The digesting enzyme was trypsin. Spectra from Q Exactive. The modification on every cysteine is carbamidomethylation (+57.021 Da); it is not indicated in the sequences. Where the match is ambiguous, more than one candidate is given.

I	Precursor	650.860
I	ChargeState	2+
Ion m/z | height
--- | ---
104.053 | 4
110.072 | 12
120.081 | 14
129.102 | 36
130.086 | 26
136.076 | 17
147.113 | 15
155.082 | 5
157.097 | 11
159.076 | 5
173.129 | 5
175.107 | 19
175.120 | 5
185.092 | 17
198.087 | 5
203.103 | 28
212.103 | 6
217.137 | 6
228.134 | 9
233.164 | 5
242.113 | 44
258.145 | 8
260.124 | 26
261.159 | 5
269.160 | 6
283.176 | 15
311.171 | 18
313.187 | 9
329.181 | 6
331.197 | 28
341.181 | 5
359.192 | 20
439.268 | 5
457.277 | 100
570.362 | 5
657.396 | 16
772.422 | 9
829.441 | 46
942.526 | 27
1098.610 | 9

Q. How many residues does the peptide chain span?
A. It contains 14 residues.

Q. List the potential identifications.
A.
1) TTGVIGDSLPGGVK | very strong, 99%

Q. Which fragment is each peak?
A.
129.102	y1-H2O
130.086	y1-NH3
147.113	y1
155.082	internal PG
157.097	internal GV
159.076	internal TG
175.107	a2
185.092	b2-H2O
203.103	b2
212.103	internal PGG
242.113	b3-H2O
258.145	internal TGV
260.124	b3
311.171	internal PGGV
331.197	a4
341.181	b4-H2O
359.192	b4
457.277	y5
570.362	y6
657.396	y7
772.422	y8
829.441	y9
942.526	y10
1098.610	y12

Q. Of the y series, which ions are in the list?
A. y1, y5, y6, y7, y8, y9, y10 and y12.

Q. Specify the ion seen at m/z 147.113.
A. m/z 147.113 is due to y1, that is, the last residue (K), charge 1+.